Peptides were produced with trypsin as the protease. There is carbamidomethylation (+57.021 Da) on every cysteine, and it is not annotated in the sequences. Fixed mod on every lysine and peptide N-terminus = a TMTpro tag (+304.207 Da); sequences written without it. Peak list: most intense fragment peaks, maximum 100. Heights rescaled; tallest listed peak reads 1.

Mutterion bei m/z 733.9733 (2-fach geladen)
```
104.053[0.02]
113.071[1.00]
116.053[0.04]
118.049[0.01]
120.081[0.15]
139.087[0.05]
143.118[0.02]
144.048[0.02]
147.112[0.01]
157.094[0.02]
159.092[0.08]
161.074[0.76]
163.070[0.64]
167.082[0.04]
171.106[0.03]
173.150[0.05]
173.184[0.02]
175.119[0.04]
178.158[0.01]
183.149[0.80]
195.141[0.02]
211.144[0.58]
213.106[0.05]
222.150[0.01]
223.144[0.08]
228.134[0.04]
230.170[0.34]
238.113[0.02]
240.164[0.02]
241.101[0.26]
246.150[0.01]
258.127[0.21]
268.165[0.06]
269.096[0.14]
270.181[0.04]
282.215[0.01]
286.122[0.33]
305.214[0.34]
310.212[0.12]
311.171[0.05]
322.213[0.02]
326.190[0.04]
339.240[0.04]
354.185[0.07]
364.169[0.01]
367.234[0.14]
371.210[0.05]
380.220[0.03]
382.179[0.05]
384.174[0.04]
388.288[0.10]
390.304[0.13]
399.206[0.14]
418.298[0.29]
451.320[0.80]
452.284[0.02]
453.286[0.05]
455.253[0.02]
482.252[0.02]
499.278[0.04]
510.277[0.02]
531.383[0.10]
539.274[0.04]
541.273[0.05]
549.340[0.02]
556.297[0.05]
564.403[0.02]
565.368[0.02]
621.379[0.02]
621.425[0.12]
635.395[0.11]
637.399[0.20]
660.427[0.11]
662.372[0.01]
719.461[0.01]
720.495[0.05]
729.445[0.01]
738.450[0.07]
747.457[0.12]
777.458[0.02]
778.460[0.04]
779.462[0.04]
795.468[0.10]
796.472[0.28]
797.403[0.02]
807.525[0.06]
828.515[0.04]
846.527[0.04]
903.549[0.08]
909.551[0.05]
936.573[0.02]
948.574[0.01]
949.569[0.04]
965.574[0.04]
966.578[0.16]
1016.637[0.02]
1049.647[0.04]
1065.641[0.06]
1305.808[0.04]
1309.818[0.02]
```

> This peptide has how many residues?
8 residues in total.

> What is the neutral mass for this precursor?
M = (m/z − 1.00728) × 2 = 1465.932 Da.

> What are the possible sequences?
LLESVGLK
Reliability: good, 90%

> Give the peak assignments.
305.21 intact tag, 390.30 a1, 418.30 b1, 451.32 y1, 531.38 b2, 564.40 y2, 621.43 y3, 660.43 b3, 719.46 a4, 720.50 y4, 729.45 b4-H2O, 747.46 b4, 807.53 y5, 828.52 b5-H2O, 846.53 b5, 903.55 b6, 936.57 y6, 1016.64 b7, 1049.65 y7

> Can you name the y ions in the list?
y1, y2, y3, y4, y5, y6 and y7.

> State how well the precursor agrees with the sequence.
Calc. m/z 733.9755, error -3.0 ppm.